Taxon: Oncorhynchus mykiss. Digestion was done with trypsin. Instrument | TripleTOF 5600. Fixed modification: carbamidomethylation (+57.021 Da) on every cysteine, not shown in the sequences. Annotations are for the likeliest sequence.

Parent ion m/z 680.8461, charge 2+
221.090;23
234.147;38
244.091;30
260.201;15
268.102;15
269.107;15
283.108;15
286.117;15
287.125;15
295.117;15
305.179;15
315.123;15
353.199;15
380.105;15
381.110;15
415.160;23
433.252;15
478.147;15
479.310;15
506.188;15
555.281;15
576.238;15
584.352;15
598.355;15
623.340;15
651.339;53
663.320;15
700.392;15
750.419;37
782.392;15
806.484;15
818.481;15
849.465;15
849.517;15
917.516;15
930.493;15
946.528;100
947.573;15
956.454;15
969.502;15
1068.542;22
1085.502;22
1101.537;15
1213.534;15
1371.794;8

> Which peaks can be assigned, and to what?
mz,ion
234.147,y2
305.179,y3
651.339,y6
750.419,y7
946.528,y9
286.117,b3
415.160,b4
268.102,b3-H2O

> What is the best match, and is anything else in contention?
NGNEPVVAFQASK
ID confidence: 99%
Other candidates: n/a

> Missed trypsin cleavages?
Missed sites: 0.

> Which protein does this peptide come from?
Heterogeneous nuclear ribonucleoprotein U (LOC110529836, A0A8C7T8C1), residues 359 to 371; number of other genes with the same peptide: 1.